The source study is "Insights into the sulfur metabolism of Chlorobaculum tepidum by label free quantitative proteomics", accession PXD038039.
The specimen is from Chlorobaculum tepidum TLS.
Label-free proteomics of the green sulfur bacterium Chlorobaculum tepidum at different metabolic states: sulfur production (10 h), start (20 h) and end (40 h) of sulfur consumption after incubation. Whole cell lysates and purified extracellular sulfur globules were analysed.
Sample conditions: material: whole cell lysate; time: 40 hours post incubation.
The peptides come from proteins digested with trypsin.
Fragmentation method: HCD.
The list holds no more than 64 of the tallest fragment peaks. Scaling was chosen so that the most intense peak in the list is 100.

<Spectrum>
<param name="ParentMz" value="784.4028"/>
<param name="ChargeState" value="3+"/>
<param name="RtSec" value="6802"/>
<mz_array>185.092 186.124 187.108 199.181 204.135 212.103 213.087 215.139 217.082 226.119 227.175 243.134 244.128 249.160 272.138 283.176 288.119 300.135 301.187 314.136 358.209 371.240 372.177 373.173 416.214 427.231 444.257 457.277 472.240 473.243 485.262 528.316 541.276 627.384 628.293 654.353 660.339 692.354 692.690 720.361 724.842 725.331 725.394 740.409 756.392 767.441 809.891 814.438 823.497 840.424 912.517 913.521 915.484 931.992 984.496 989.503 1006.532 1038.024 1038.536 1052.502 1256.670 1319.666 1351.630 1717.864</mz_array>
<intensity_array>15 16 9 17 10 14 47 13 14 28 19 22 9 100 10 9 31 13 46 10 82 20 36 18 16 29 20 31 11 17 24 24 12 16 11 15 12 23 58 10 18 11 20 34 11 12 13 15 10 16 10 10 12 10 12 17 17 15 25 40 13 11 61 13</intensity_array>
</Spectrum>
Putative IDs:
1. YIPDTGKEKPM[+15.9949]YGEVVAVGPGK (near certain)
Modified residues: oxidation on M11; Share of listed intensity explained: 37%; Precursor neutral mass: 2350.187 Da; Termini: one end was not made by the enzyme; Order taken from the database: Y1-I2, T5-K9, P10-Y12, G13-V15, G21-K22
Identified fragments:
186.12 → y2-H2O
187.11 → y2-NH3
204.14 → y2
212.10 → internal-GPG
249.16 → a2
283.18 → y3-H2O
301.19 → y3
314.14 → internal-PDT
358.21 → y4
416.21 → internal-TGKE
457.28 → y5
528.32 → y6
627.38 → y7
628.29 → internal-PDTGKE
660.34 → y13²⁺
692.35 → y20³⁺
912.52 → y10
913.52 → y10 iso1
931.99 → y18²⁺
989.50 → y19²⁺
1038.02 → y20²⁺
1319.67 → y13